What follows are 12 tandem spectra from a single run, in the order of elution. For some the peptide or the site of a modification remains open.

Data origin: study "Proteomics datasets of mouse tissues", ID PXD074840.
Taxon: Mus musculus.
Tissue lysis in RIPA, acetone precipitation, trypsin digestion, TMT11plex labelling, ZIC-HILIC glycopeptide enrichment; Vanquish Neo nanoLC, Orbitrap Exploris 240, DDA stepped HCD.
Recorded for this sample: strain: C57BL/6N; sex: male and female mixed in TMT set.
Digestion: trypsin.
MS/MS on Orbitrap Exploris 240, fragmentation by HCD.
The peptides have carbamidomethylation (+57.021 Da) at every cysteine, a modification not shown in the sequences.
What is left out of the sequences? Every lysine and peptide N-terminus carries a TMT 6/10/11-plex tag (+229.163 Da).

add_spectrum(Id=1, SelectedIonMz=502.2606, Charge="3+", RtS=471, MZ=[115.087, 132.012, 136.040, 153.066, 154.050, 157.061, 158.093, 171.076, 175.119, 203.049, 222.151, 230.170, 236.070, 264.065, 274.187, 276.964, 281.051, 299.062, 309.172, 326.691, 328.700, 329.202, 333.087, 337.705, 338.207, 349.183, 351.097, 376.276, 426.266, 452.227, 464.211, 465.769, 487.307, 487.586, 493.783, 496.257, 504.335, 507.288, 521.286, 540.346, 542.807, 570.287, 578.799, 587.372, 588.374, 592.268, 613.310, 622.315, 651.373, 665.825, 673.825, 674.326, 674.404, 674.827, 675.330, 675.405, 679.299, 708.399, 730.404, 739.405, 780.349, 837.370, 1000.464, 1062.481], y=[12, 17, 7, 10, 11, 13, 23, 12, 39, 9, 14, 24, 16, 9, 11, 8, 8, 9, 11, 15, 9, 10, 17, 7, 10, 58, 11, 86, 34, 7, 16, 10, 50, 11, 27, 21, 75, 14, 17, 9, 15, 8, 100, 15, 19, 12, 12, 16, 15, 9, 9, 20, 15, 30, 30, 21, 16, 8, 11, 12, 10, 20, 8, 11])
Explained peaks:
- y1 +R, 175.12
- y3 +SS, 349.18
- y4 +D, 464.21
- y5 +Q, 592.27
- y6 +S, 679.30
- y7 +T, 780.35
- y8 +G, 837.37
- y10 +PQ, 1062.48
- b2++ +GR, 222.15
- b3 +P, 540.35
- b8++, 521.29
- b9++ +D, 578.80
- b10++ +S, 622.32
- b11++ +S, 665.83
- y1-NH3, 158.09
- b2-NH3, 426.27
- b4-NH3, 651.37
- b5-NH3, 708.40
- b9-NH3++, 570.29
- b10-H2O++, 613.31
- p-H2O+++, 496.26
- intact tag, 230.17
Assignment: GRPQGTSQDSSR [99%]
Error: +0.5 ppm
Share of listed intensity explained: 40%

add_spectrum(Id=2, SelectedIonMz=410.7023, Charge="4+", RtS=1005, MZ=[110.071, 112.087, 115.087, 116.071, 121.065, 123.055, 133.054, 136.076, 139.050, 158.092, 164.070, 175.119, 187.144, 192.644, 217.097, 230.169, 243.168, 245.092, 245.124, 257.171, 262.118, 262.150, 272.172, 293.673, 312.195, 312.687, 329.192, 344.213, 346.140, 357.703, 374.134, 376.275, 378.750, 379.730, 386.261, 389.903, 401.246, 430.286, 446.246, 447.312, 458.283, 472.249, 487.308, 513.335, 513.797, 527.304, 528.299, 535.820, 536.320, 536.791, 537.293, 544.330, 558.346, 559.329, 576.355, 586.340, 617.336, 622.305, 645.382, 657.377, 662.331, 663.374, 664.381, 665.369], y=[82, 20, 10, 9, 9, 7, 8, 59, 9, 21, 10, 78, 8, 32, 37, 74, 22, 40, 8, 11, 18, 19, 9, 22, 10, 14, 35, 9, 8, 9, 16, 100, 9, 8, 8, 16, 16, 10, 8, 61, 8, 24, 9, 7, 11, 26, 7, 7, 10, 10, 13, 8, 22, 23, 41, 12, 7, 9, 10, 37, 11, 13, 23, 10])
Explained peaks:
- y1 +R, 175.12
- b2 +EV, 458.28
- b3 +Q, 586.34
- y1-NH3, 158.09
- a2, 430.29
- a3, 558.35
- imm. H, 110.07
- imm. R-NH3, 112.09
- imm. Y, 136.08
- intact tag, 230.17
Assignment: EVQYHESDTFR [40%]

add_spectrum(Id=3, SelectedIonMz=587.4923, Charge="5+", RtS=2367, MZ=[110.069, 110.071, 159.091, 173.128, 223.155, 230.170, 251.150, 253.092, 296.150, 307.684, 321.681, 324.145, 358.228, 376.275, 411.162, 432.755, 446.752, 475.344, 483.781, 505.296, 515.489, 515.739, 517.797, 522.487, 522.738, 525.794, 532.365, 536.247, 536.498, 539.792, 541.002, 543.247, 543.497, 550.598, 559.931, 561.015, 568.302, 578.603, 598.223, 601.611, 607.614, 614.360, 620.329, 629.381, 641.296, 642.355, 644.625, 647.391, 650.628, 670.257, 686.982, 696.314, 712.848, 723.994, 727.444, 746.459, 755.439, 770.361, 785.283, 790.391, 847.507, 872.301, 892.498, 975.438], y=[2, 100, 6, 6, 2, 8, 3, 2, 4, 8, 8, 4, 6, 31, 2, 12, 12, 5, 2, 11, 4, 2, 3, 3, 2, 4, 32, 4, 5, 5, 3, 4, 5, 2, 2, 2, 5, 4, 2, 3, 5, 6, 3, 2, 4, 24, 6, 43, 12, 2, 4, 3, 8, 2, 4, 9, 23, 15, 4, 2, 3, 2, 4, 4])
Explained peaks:
- y1 +K, 376.28
- y2 +V, 475.34
- y3 +G, 532.37
- y4 +D, 647.39
- y5 +V, 746.46
- y6 +T, 847.51
- b1 +Q, 358.23
- b2 +F, 505.30
- b3 +H, 642.36
- b3++, 321.68
- b4 +L, 755.44
- b5 +H, 892.50
- b5++, 446.75
- b6++ +W, 539.79
- b7++ +G, 568.30
- b10++ +SSD, 712.85
- b11++ +D, 770.36
- b13+++ +HG, 578.60
- b14+++ +S, 607.61
- b15++ +E, 975.44
- b15+++, 650.63
- b16+++ +H, 696.31
- y4-H2O, 629.38
- y7-H2O++, 483.78
- y10-H2O++, 620.33
- a3, 614.36
- a4, 727.44
- int(HL-CO), 223.16
- int(HL), 251.15
- int(DH), 253.09
- int(HW-CO), 296.15
- int(HW), 324.15
- int(HGSE), 411.16
- imm. H, 110.07
- imm. W, 159.09
- intact tag, 230.17
Assignment: QFHLHWGSSDDHGSEHTVDGVK [99%]
Error: -0.2 ppm
Share of listed intensity explained: 80%

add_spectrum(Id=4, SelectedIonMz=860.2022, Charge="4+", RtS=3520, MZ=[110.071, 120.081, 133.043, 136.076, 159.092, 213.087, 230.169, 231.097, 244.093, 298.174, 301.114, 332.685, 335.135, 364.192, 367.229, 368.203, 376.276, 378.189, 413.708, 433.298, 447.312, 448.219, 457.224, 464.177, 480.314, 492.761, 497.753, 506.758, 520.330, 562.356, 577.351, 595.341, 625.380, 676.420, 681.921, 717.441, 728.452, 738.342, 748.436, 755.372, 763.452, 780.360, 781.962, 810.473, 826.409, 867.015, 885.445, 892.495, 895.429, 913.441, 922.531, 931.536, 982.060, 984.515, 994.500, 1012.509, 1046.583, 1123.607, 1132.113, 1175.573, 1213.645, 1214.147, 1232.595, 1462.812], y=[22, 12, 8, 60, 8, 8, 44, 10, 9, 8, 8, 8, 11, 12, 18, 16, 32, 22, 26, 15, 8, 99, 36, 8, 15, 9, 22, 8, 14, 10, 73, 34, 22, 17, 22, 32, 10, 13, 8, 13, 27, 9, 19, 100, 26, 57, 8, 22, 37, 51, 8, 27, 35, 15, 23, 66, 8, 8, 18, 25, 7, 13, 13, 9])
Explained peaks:
- y1 +K, 376.28
- y2 +G, 433.30
- y3 +S, 520.33
- y4 +G, 577.35
- y5 +V, 676.42
- y6 +S, 763.45
- y7 +E, 892.50
- y8++ +K, 625.38
- y9++ +L, 681.92
- y10++ +A, 717.44
- y11++ +E, 781.96
- y12++ +G, 810.47
- y13++ +I, 867.02
- y14++ +E, 931.54
- y15++ +T, 982.06
- y16++ +E, 1046.58
- y18++ +GN, 1132.11
- y19++ +Y, 1213.65
- b1 +H, 367.23
- b2 +I, 480.31
- b3 +D, 595.34
- b3++, 298.17
- b4 +C, 755.37
- b4++, 378.19
- b5 +A, 826.41
- b5++, 413.71
- b6 +S, 913.44
- b6++, 457.22
- b7 +V, 1012.51
- b7++, 506.76
- b8 +Y, 1175.57
- b9 +G, 1232.60
- b11++ +NE, 738.34
- y14-H2O++, 922.53
- y18-NH3++, 1123.61
- b6-H2O, 895.43
- b6-H2O++, 448.22
- b7-H2O, 994.50
- b7-H2O++, 497.75
- b12-NH3++, 780.36
- a6, 885.45
- a7, 984.52
- int(ET-H2O), 213.09
- int(ET), 231.10
- int(NE), 244.09
- int(GNE), 301.11
- int(YGN), 335.14
- int(YGNE), 464.18
- imm. H, 110.07
- imm. C(cam), 133.04
- imm. Y, 136.08
- intact tag, 230.17
- y19++ isotope, 1214.15
Assignment: HIDCASVYGNETEIGEALKESVGSGK [99%]
Error: +1.3 ppm
Share of listed intensity explained: 93%

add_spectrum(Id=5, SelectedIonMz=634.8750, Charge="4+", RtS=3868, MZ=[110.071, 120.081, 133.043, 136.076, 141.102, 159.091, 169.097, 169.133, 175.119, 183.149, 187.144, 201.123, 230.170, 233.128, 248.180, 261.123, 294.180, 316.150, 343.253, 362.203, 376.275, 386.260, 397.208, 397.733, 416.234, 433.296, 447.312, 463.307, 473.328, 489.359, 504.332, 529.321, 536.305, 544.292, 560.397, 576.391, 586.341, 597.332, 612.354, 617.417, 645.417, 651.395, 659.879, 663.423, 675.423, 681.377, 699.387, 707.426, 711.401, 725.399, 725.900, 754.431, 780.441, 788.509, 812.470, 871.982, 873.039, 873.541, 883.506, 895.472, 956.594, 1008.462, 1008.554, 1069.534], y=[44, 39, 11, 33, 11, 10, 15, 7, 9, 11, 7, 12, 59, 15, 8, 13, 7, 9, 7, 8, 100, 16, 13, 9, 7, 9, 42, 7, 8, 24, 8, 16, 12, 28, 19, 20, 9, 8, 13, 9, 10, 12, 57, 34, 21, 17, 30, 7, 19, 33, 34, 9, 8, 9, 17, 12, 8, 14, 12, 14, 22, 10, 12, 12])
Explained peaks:
- y1 +K, 376.28
- y2 +L, 489.36
- y3 +S, 576.39
- y4 +S, 663.42
- b1 +L, 343.25
- b6++, 529.32
- b8++ +FN, 659.88
- b9++ +M, 725.40
- y4-H2O, 645.42
- b12-H2O++, 871.98
- imm. F, 120.08
- intact tag, 230.17
- b9++ isotope, 725.90
Assignment: LQGGKDFNMPLTISSLK [99%]
Error: +0.2 ppm
Share of listed intensity explained: 39%

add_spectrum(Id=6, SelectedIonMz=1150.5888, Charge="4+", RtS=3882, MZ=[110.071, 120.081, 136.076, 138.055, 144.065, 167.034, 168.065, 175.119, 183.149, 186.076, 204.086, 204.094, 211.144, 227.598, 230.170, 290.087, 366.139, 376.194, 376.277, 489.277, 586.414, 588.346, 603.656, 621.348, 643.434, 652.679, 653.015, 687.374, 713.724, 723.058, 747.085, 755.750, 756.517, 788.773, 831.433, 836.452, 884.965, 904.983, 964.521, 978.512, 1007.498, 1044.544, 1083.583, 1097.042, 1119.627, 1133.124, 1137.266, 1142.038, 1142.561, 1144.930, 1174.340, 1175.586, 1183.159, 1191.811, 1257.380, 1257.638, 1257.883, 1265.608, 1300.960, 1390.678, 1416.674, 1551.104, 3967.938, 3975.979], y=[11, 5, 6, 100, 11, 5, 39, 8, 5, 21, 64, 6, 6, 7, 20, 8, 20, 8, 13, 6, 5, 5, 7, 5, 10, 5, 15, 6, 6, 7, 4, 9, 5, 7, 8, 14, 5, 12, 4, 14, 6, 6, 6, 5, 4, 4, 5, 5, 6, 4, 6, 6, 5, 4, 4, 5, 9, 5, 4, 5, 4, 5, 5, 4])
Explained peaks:
- y1 +R, 175.12
- y3 +SN, 376.19
- y4 +I, 489.28
- y5 +V, 588.35
- y7 +NE, 831.43
- y9 +NV, 1044.54
- y10 +M, 1175.59
- y12 +TN, 1390.68
- b12++, 836.45
- b13++ +H, 904.98
- b13+++, 603.66
- b14++ +F, 978.51
- b14+++, 652.68
- b16++ +PL, 1083.58
- b17++ +V, 1133.12
- b17+++, 755.75
- b18+++ +V, 788.77
- imm. H, 110.07
- imm. F, 120.08
- intact tag, 230.17
Assignment: AADEVAEGKLNDHFPLVVWQTGSGTQTNMNVNEVISNR [90%]
Error: +0.7 ppm
Share of listed intensity explained: 26%

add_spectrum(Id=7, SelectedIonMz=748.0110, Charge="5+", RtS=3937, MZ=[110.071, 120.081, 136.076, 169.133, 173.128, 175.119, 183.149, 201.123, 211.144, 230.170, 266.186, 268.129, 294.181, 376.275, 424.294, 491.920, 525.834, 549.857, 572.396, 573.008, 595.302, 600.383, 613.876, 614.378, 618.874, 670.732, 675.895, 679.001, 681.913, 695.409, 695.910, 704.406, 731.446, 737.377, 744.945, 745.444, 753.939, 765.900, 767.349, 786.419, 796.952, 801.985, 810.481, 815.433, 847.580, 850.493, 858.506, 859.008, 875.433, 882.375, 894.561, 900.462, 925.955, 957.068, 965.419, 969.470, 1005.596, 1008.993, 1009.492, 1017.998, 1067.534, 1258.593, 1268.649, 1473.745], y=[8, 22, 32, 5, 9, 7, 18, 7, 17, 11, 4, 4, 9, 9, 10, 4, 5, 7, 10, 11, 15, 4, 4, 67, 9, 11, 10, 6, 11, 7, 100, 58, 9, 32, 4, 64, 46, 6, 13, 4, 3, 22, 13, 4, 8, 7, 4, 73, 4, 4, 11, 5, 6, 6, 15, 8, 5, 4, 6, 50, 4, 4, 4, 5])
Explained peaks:
- y1 +R, 175.12
- y4 +FCI, 595.30
- y6 +GD, 767.35
- y7 +D, 882.38
- y10 +PHK, 1473.75
- y10++, 737.38
- y10+++, 491.92
- y12++ +FE, 875.43
- y13++ +T, 925.96
- y14++ +S, 969.47
- y15++ +P, 1018.00
- y15+++, 679.00
- y16++ +V, 1067.53
- b3 +FKL, 847.58
- b3++, 424.29
- b6++ +PPG, 549.86
- b7++ +E, 614.38
- b8++ +Y, 695.91
- b9++ +V, 745.44
- b10++ +L, 801.99
- y15-H2O++, 1008.99
- y15-NH3++, 1009.49
- int(LP-CO), 183.15
- int(LP), 211.14
- imm. H, 110.07
- imm. F, 120.08
- imm. Y, 136.08
- intact tag, 230.17
Assignment: FKLPPGEYVLVPSTFEPHKDGDFCIR [99%]
Error: +2.2 ppm
Share of listed intensity explained: 57%

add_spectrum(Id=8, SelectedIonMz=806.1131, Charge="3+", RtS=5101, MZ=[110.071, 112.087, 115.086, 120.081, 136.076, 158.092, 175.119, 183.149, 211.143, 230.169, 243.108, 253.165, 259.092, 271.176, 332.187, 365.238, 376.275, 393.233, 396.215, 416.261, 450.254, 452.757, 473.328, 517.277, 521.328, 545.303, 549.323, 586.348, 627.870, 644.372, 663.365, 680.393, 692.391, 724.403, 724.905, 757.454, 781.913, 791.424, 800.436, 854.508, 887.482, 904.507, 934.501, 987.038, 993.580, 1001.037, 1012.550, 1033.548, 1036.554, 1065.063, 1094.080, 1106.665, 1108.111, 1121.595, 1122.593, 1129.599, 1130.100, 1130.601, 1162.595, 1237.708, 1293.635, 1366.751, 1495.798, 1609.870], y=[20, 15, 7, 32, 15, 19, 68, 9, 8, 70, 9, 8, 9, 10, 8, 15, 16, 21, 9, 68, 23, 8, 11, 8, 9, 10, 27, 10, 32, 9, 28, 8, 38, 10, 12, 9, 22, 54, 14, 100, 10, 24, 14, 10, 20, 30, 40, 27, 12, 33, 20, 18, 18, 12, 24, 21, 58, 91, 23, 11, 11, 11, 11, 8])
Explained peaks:
- y1 +R, 175.12
- y4 +AGL, 416.26
- y5 +E, 545.30
- y6 +V, 644.37
- y7 +L, 757.45
- y8 +P, 854.51
- y11++ +MLR, 627.87
- y12++ +E, 692.39
- y16++, 934.50
- y18++ +GV, 1012.55
- b1 +Y, 393.23
- b2 +G, 450.25
- b3 +V, 549.32
- b4 +N, 663.37
- b5 +Q, 791.42
- b6 +L, 904.51
- b7 +E, 1033.55
- b8 +E, 1162.60
- b9 +M, 1293.64
- b11++ +LR, 781.91
- b15++, 1001.04
- b16++ +A, 1036.55
- b17++ +G, 1065.06
- y1-NH3, 158.09
- y2-NH3, 271.18
- y9-NH3, 993.58
- y10-NH3, 1106.67
- y11-NH3, 1237.71
- y12-NH3, 1366.75
- y13-NH3, 1495.80
- b6-NH3, 887.48
- a1, 365.24
- a3, 521.33
- p-NH3+++, 800.44
- int(PL-CO), 183.15
- int(PL), 211.14
- int(NQ), 243.11
- int(EE), 259.09
- imm. R-NH3, 112.09
- imm. Y, 136.08
- intact tag, 230.17
Assignment: YGVNQLEEMLRPLVEAGLR [99%]
Error: +1.1 ppm
Share of listed intensity explained: 70%

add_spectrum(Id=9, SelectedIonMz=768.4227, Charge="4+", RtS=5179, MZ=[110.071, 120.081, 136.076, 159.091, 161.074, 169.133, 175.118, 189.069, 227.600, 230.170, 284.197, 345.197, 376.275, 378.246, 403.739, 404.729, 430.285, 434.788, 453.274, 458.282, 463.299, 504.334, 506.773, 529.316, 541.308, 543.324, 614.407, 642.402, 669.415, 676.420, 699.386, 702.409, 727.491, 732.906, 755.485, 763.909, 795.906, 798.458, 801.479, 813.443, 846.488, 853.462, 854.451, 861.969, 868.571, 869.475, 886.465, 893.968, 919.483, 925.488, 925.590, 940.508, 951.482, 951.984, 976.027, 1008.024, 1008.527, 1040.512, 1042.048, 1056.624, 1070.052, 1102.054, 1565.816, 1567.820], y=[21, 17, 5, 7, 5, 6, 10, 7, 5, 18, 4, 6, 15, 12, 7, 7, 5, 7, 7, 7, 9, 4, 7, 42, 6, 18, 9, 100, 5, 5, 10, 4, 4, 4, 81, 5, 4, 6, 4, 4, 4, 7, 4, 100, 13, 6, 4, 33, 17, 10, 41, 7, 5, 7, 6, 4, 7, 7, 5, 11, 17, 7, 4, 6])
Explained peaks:
- y1 +R, 175.12
- y5, 543.32
- y12++, 795.91
- y14++ +PV, 893.97
- y15++ +D, 951.48
- y16++ +L, 1008.02
- y18++ +GM, 1102.05
- b1 +D, 345.20
- b2 +L, 458.28
- b3 +A, 529.32
- b4 +I, 642.40
- b5 +L, 755.49
- b6 +L, 868.57
- b7 +G, 925.59
- b8 +M, 1056.62
- y8-CH4SO, 854.45
- y9-CH4SO, 925.49
- y10-CH4SO, 1040.51
- y12-CH4SO++, 763.91
- y14-CH4SO++, 861.97
- y15-CH4SO++, 919.48
- y16-CH4SO++, 976.03
- y18-CH4SO++, 1070.05
- a2, 430.29
- a4, 614.41
- a5, 727.49
- int(GM-CO), 161.07
- int(GM), 189.07
- int(LLG), 284.20
- int(PVEKD), 798.46
- intact tag, 230.17
- y15++ isotope, 951.98
- y16++ isotope, 1008.53
Assignment: DLAILLGMLDPVEKDANNM[Oxidation]PVTAR [99%]
Error: +0.3 ppm
Share of listed intensity explained: 74%

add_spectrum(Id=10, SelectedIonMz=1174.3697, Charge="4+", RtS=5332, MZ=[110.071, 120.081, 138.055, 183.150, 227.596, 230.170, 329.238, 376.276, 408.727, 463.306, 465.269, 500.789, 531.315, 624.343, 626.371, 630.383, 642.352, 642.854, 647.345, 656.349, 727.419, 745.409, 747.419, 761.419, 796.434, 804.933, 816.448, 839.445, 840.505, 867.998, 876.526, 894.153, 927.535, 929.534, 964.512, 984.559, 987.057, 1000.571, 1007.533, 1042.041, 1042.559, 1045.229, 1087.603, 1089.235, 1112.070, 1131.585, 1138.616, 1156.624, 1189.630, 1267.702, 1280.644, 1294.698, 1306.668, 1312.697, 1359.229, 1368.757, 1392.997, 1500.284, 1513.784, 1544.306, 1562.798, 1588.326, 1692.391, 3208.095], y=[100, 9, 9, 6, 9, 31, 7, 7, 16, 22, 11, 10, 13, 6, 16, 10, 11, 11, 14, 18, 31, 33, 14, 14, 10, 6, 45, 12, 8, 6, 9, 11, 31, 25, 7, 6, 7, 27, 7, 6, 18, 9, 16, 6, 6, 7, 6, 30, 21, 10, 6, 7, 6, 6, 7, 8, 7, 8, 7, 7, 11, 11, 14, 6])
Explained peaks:
- y1 +K, 376.28
- y2 +S, 463.31
- y3 +Y, 626.37
- y4 +T, 727.42
- y5 +I, 840.51
- y6 +S, 927.54
- y7 +D, 1042.56
- y8 +F, 1189.63
- y11 +MEL, 1562.80
- y22++, 1500.28
- y26++, 1692.39
- b1 +V, 329.24
- b3 +MA, 531.32
- b4 +V, 630.38
- b5 +D, 745.41
- b6 +A, 816.45
- b7 +L, 929.53
- b8 +A, 1000.57
- b9 +S, 1087.60
- b11++ +SH, 656.35
- b13++ +PL, 761.42
- b14++ +S, 804.93
- b24+++, 964.51
- b28+++, 1131.59
- y9-H2O++, 642.85
- b10-H2O, 1156.62
- b11-H2O++, 647.35
- b15-H2O++, 839.45
- imm. H, 110.07
- imm. F, 120.08
- intact tag, 230.17
Assignment: VMAVDALASSHPLSSPADEIKTPDQIMELFDSITYSK [99%]
Error: +0.4 ppm
Share of listed intensity explained: 70%

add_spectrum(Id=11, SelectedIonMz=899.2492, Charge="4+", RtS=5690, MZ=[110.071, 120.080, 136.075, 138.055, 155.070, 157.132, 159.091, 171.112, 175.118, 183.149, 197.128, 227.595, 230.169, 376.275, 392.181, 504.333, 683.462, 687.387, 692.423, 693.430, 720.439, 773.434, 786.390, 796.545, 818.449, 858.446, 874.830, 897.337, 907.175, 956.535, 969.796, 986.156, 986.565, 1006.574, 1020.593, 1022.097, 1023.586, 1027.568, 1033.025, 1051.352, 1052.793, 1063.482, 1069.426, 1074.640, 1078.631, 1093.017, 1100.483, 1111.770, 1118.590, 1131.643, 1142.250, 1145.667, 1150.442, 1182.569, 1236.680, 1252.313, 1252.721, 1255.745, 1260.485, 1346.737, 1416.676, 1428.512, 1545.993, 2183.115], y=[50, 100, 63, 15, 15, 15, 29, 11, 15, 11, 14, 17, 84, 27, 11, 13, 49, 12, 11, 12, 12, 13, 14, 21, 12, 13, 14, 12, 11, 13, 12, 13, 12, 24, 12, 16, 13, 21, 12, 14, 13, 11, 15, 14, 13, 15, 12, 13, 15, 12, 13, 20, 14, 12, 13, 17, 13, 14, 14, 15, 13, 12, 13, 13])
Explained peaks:
- y1 +K, 376.28
- y2 +Q, 504.33
- y6, 1006.57
- y11++, 818.45
- y16++, 1033.03
- b4, 683.46
- b5 +L, 796.55
- b7 +YD, 1074.64
- b8 +A, 1145.67
- int(LYD), 392.18
- imm. H, 110.07
- imm. Y, 136.08
- intact tag, 230.17
Assignment: NLLILYDAIGTLADSVGHHLNQPEYIQK [90%]
Error: +0.5 ppm
Share of listed intensity explained: 34%

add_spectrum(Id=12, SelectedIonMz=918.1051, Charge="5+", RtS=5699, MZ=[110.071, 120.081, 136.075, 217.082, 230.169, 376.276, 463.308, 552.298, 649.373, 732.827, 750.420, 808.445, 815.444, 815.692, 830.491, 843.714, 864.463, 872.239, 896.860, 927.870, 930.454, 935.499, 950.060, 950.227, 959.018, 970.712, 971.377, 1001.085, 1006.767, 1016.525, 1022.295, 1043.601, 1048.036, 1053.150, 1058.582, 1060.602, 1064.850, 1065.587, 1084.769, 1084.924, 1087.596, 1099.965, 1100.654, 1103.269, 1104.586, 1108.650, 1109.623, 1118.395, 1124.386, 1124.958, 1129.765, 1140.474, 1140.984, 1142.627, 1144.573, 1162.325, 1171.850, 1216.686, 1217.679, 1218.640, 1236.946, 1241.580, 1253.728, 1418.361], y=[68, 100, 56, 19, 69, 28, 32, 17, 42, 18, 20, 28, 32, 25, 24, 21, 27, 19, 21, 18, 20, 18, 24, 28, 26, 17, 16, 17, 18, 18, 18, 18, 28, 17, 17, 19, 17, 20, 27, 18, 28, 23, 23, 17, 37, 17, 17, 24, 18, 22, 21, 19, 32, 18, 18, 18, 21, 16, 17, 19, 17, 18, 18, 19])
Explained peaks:
- y1 +K, 376.28
- y2 +S, 463.31
- y4 +GE, 649.37
- y5 +T, 750.42
- y6 +N, 864.46
- y7 +A, 935.50
- y9++ +PA, 552.30
- b10++, 830.49
- b13++ +CCD, 1048.04
- b14++ +I, 1104.59
- b16++ +LD, 1218.64
- imm. H, 110.07
- intact tag, 230.17
Assignment: QM[Oxidation]VETELKLICCDILDVLDKHLIPAANTGESK [90%]
Error: -2.0 ppm
Share of listed intensity explained: 27%